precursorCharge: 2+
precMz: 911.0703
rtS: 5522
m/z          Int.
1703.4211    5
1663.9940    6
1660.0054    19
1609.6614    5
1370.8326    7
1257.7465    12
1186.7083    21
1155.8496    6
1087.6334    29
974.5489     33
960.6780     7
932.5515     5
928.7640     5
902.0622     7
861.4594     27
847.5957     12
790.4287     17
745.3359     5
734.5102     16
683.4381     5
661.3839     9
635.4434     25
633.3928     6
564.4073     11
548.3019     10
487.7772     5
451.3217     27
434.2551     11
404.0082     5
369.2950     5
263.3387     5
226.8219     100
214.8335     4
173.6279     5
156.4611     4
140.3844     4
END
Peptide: (tmtpro)-ENLEALLVALK(tmtpro)
Confidence in the match: confident
PTMs: a TMTpro tag on the N-terminus and a TMTpro tag on K11
Elemental formula: C71[13C]14H147N15[15N]4O23
Calculated mass: 1820.1268 Da
Mass error: -0.4 ppm
Intensity explained: 59%
Observed mass: 1820.126 Da
Annotated peaks: 434.2551 b1, 451.3217 y1, 548.3019 b2, 564.4073 y2, 633.3928 a3, 635.4434 y3, 661.3839 b3, 734.5102 y4, 790.4287 b4, 847.5957 y5, 861.4594 b5, 902.0622 prec-H2O++, 960.6780 y6, 974.5489 b6, 1087.6334 b7, 1186.7083 b8, 1257.7465 b9, 1370.8326 b10

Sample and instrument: The peptides come from proteins digested with trypsin. The experiment used Orbitrap Fusion Lumos as its mass spectrometer.